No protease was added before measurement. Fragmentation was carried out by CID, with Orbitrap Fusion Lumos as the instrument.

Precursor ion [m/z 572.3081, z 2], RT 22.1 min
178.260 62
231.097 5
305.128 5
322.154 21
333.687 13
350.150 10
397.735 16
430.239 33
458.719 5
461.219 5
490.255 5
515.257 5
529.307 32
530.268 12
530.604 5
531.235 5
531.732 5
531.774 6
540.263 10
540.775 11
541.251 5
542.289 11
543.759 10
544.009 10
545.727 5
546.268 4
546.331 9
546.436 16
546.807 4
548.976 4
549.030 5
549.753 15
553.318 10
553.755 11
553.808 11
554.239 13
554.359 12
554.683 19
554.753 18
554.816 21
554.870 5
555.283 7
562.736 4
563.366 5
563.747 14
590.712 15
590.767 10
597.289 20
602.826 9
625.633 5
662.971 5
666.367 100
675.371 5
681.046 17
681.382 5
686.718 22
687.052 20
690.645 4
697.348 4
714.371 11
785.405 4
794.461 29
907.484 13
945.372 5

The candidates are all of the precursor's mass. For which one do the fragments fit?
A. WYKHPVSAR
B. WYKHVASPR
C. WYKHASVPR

Chosen: B (WYKHVASPR). b and y ions matched to peaks: 6 for A, 9 for B and 6 for C.

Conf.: very strong
Fragment annotation:
  430.239 y4
  529.307 y5
  666.367 y6
  333.687 y6^2
  794.461 y7
  397.735 y7^2
  350.150 b2
  714.371 b5
  785.405 b6
  461.219 b3-17
  597.289 b4-18
  697.348 b5-17
  322.154 a2